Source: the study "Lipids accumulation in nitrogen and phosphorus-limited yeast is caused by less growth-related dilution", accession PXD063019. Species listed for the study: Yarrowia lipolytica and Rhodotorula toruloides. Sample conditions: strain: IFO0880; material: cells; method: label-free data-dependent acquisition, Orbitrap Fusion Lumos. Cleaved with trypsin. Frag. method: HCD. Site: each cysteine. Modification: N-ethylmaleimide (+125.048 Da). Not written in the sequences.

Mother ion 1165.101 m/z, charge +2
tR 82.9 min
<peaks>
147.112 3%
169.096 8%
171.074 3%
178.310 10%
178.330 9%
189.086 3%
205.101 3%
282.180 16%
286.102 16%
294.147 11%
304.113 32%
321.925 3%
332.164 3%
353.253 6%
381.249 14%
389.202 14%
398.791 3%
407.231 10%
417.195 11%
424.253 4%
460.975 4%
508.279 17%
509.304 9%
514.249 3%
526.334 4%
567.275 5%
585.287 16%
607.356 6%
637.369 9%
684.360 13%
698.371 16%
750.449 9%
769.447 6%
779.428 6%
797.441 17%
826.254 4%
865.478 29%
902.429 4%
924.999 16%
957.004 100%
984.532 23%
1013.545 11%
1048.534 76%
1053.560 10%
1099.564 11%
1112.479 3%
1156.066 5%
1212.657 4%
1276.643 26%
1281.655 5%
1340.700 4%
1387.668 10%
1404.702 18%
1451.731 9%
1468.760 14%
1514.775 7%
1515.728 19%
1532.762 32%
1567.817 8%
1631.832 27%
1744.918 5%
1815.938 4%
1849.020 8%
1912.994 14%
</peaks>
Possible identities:
1. STDIPALVQQLDPSEQVTLM[Oxidation]K, high
Modifications: oxidation on M20
Matched intensity: 81%
Bond coverage: 14 of 20
Measured neutral mass: 2328.187 Da
Residues whose order the peaks leave open: S1-T2, L11-D12, P13-V17
Peaks accounted for:
<peaks>
147.112 3% y1
169.096 8% internal PA
171.074 3% b2-H2O
178.310 10% ?
178.330 9% ?
189.086 3% b2
205.101 3% ?
282.180 16% internal IPA
286.102 16% b3-H2O
294.147 11% y2
304.113 32% b3
321.925 3% ?
332.164 3% ?
353.253 6% ?
381.249 14% internal PALV
389.202 14% a4
398.791 3% ?
407.231 10% y3
417.195 11% b4
424.253 4% ?
460.975 4% ?
508.279 17% y4
509.304 9% internal PALVQ
514.249 3% b5
526.334 4% ?
567.275 5% b6-H2O
585.287 16% b6
607.356 6% ?
637.369 9% internal PALVQQ
684.360 13% ?
698.371 16% b7
750.449 9% ?
769.447 6% a8
779.428 6% b8-H2O
797.441 17% b8
826.254 4% ?
865.478 29% ?
902.429 4% ?
924.999 16% y17-CH4SO++
957.004 100% y17++
984.532 23% y9-CH4SO
1013.545 11% y18++
1048.534 76% y9
1053.560 10% b10
1099.564 11% y10-CH4SO
1112.479 3% ?
1156.066 5% ?
1212.657 4% ?
1276.643 26% y11
1281.655 5% b12
1340.700 4% y12-CH4SO
1387.668 10% y12-NH3
1404.702 18% y12
1451.731 9% ?
1468.760 14% y13-CH4SO
1514.775 7% ?
1515.728 19% y13-NH3
1532.762 32% y13
1567.817 8% ?
1631.832 27% y14
1744.918 5% y15
1815.938 4% y16
1849.020 8% ?
1912.994 14% y17
</peaks>